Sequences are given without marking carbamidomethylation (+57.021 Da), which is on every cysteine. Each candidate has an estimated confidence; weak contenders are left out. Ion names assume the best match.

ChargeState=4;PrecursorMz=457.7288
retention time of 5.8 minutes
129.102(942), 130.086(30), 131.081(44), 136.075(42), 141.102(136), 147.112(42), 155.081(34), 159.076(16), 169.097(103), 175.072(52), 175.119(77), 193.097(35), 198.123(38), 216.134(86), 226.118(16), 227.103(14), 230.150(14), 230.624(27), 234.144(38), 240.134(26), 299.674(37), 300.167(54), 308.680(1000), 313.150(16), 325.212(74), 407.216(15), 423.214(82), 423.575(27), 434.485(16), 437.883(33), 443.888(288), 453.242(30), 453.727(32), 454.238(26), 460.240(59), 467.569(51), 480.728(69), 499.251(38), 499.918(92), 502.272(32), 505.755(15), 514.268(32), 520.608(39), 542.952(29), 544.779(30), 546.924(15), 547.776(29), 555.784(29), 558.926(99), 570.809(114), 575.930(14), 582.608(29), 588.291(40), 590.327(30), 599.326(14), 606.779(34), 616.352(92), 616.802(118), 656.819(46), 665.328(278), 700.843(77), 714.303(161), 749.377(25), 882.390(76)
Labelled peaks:
m/z 175.119: y1
m/z 616.352: y5
m/z 308.680: y5^2
m/z 423.214: y7^2
m/z 480.728: y8^2
m/z 544.779: y9^2
m/z 588.291: y10^2
m/z 616.802: y11^2
m/z 665.328: y12^2
m/z 443.888: y12^3
m/z 700.843: y13^2
m/z 467.569: y13^3
m/z 749.377: y14^2
m/z 499.918: y14^3
m/z 407.216: y15^4
m/z 499.251: b5
m/z 606.779: b12^2
m/z 502.272: y4-17
m/z 599.326: y5-17
m/z 299.674: y5-18^2
m/z 300.167: y5-17^2
m/z 656.819: y12-17^2
m/z 313.150: b3-18
m/z 175.072: a2
m/z 141.102: internal PA-28
m/z 155.081: internal PG
m/z 169.097: internal PA
m/z 198.123: internal SK-18
m/z 216.134: internal SK
m/z 226.118: internal APG
Peptide: DSKPAPGSKDNDPSRTR 99%
Chemical formula: C73H122N26O29
Matched intensity: 57%
Cleavages seen: 11 of 16
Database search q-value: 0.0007

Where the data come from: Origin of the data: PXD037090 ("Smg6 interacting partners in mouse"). Species: Mus musculus. The sample: material: testis lysate; treatment: control immunoprecipitation with rabbit IgG. Proteolytic enzyme: trypsin. The instrument was LTQ Orbitrap Elite, and the fragmentation method was HCD.